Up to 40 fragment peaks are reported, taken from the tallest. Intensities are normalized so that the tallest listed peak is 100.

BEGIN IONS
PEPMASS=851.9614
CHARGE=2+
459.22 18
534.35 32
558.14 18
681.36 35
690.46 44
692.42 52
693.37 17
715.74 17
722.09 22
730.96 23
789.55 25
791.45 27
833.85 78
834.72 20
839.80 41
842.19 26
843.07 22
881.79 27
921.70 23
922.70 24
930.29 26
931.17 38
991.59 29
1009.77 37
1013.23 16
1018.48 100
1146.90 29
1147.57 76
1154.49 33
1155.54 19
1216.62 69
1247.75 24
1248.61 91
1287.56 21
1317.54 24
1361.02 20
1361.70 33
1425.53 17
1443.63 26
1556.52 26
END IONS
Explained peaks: 690.46 (y6), 789.55 (y7 +V), 1018.48 (y9 +NN(deam)), 1147.57 (y10 +E), 1248.61 (y11 +T), 1361.70 (y12 +L), 681.36 (y12 2+), 730.96 (y13 2+ +V), 1443.63 (b13), 722.09 (y13-H2O 2+), 1425.53 (b13-H2O)
Best match: ELVLTENN(deam)VTTEVLK
Match confidence: 60%
Runners-up: ELVLTEN(deam)NVTTEVLK [40%]
The peaks do not settle the modification site.

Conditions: Species in the dataset: Bathymodiolus thermophilus and Bathymodiolus azoricus. Recorded for this sample: material: gill tissue. Proteolysis: trypsin. Fragment tolerance: 0.5 m/z.